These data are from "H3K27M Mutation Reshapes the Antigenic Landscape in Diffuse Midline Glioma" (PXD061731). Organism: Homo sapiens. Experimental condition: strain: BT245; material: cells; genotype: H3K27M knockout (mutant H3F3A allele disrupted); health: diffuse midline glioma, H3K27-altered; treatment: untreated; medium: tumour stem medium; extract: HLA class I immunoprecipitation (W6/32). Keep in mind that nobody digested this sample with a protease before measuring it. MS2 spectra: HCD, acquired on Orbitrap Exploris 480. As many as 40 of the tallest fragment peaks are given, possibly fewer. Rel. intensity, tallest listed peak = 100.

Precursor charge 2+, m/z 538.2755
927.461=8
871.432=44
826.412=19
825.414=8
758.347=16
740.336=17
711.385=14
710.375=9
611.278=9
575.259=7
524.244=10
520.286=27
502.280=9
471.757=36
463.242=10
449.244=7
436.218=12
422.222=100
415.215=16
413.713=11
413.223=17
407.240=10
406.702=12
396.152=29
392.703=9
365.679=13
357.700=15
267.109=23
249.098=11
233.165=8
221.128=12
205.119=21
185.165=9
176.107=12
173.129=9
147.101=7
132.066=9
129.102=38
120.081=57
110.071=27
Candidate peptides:
#1 [Acetyl]-SHEKSFLVS, high
Mods: acetylation on the N-terminus
Mass error: +1.7 ppm
Bonds covered: 6 of 8
Protein match: Protein lifeguard 1 (GRINA, Q7Z429)
Protein positions: 2-10
Protein's organism: Homo sapiens
Order taken from the database: S1-H2, V8-S9
Matched peaks:
927.461=8 [n/a]
871.432=44 [b(7)+]
826.412=19 [n/a]
825.414=8 [n/a]
758.347=16 [b(6)+]
740.336=17 [b(6)-H2O+]
711.385=14 [n/a]
710.375=9 [n/a]
611.278=9 [b(5)+]
575.259=7 [n/a]
524.244=10 [b(4)+]
520.286=27 [n/a]
502.280=9 [n/a]
471.757=36 [n/a]
463.242=10 [n/a]
449.244=7 [n/a]
436.218=12 [b(7)++]
422.222=100 [n/a]
415.215=16 [n/a]
413.713=11 [n/a]
413.223=17 [n/a]
407.240=10 [n/a]
406.702=12 [n/a]
396.152=29 [b(3)+]
392.703=9 [n/a]
365.679=13 [n/a]
357.700=15 [n/a]
267.109=23 [b(2)+]
249.098=11 [b(2)-H2O+]
233.165=8 [n/a]
221.128=12 [n/a]
205.119=21 [y(2)+]
185.165=9 [n/a]
176.107=12 [n/a]
173.129=9 [n/a]
147.101=7 [n/a]
132.066=9 [n/a]
129.102=38 [n/a]
120.081=57 [imm(F)]
110.071=27 [imm(H)]